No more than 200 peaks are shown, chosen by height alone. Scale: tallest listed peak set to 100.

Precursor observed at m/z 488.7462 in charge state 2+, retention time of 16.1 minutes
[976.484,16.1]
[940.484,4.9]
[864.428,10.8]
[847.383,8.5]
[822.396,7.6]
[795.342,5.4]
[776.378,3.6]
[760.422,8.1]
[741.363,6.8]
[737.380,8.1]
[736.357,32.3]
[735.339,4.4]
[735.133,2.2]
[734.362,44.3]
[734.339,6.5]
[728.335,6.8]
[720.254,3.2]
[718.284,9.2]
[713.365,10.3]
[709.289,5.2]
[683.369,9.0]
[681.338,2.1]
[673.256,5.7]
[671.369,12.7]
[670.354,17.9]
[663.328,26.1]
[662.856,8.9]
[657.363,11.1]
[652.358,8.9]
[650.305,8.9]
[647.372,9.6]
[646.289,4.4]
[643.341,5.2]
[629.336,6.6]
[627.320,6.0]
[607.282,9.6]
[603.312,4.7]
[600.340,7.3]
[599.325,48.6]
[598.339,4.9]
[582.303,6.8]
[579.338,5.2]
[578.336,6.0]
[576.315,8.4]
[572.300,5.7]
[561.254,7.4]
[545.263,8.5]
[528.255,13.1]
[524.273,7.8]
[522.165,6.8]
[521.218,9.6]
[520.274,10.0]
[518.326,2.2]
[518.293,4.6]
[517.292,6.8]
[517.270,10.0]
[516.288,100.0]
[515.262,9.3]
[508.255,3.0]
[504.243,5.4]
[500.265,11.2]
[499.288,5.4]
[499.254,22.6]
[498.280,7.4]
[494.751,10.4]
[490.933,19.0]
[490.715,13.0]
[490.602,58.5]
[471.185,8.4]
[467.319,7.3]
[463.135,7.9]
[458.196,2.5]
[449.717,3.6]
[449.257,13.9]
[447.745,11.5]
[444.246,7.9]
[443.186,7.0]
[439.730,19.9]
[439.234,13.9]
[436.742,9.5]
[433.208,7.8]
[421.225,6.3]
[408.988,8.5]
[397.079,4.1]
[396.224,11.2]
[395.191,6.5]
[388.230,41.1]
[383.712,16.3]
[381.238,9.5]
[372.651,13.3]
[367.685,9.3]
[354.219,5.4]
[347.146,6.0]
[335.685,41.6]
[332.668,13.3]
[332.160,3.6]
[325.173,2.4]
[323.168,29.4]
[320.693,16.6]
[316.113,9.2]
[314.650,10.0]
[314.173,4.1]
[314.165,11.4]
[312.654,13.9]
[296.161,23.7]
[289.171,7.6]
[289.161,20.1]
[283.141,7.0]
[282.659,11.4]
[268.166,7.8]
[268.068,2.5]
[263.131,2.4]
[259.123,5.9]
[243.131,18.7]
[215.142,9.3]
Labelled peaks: 215.142 [a2], 243.131 [b2], 289.161 [y2], 296.161 [b3-H2O], 314.173 [b3], 332.160 [y5(2+)], 335.685 [y6-CH4SO(2+)], 367.685 [y6(2+)], 388.230 [y3], 498.280 [y4-H2O], 499.254 [y4-NH3], 516.288 [y4], 517.292 [y4+i], 518.293 [y4+2i], 599.325 [y5-CH4SO], 646.289 [y5-NH3], 663.328 [y5], 734.362 [y6], 976.484 [p]
Rank 1: ELAM(+15.99)QVNR (confidence 99%)
PTMs: oxidation on M4; Elemental formula: C39H69N13O14S; Explained intensity: 34%; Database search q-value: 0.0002; Neutral mass: 975.478 Da; Residues the ladder does not order: E1-L2, N7-R8

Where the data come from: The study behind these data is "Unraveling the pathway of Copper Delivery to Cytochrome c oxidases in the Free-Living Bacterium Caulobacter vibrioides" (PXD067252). The sample was taken from Caulobacter vibrioides NA1000. Sample details: strain: NA1000; material: whole cells. Protein cleavage by trypsin. Data were collected on timsTOF Pro.